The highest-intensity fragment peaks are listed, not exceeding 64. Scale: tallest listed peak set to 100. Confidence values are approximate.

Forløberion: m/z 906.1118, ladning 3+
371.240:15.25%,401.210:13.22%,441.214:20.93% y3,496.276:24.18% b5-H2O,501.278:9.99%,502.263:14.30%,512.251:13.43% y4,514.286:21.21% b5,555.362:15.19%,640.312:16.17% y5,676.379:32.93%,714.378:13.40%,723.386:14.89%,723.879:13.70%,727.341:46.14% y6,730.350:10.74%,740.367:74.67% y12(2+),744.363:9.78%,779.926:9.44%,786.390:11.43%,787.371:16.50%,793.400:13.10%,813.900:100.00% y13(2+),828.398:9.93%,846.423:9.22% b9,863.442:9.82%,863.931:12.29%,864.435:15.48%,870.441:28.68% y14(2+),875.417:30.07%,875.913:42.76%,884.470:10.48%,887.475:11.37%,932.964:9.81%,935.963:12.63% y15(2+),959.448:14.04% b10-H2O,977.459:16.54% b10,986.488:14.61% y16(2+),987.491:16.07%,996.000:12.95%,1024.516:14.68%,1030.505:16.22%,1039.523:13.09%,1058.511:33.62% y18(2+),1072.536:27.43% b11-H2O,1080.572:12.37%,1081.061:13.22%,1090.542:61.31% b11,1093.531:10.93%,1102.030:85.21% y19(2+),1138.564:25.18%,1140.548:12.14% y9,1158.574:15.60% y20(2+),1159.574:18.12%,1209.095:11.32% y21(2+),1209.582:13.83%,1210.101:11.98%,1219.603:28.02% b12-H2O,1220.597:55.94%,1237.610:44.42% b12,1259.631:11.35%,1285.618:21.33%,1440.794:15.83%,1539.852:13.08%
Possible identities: {"ADITISGSTMLFPLEQVWSQAYMK": "99%"}
Modifications: none | Intensity explained: 52% | Neutral mass: 2715.314 Da

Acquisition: The peptides come from proteins digested with trypsin. Fragmentation by CID; spectra measured on LTQ Orbitrap Velos.